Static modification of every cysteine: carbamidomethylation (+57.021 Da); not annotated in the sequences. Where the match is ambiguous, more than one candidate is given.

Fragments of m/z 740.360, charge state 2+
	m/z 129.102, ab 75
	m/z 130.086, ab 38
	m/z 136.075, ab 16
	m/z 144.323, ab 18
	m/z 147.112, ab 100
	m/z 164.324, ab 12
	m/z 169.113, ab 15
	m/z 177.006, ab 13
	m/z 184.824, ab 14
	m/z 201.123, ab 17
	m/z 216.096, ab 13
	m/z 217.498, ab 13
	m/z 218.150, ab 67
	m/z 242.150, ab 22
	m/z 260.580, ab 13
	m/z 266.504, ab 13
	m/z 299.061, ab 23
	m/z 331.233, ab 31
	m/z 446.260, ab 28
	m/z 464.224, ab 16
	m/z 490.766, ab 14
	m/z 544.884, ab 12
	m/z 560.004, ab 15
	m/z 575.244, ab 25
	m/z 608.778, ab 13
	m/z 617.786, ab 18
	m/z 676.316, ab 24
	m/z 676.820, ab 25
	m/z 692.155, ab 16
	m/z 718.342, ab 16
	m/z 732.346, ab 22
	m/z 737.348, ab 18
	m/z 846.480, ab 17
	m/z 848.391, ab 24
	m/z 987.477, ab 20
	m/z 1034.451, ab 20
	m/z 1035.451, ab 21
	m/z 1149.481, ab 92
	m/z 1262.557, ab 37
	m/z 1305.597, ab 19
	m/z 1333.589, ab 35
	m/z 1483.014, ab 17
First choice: YGSRGPTEADDLAK 90%
Molecular formula: C62H98N18O24 | Theoretical neutral mass: 1478.7001 Da | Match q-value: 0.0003 | Protein's organism: Sparus aurata | Observed mass: 1478.705 Da
Identified fragments: 129.102 -> y1-H2O, 130.086 -> y1-NH3, 136.075 -> immonium Y, 147.112 -> y1, 201.123 -> y2-NH3, 218.150 -> y2, 331.233 -> y3, 446.260 -> y4, 464.224 -> b4, 575.244 -> b11^2+, 848.391 -> b8, 1034.451 -> b10, 1035.451 -> b10 M+1, 1149.481 -> b11, 1262.557 -> b12, 1305.597 -> a13, 1333.589 -> b13

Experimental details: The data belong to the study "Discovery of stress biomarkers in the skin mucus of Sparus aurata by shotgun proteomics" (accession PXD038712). The sample was obtained from Sparus aurata. Experimental condition: material: skin mucus; treatment: hypoxia. Proteins were subjected to digestion with trypsin. These spectra were measured on Q Exactive.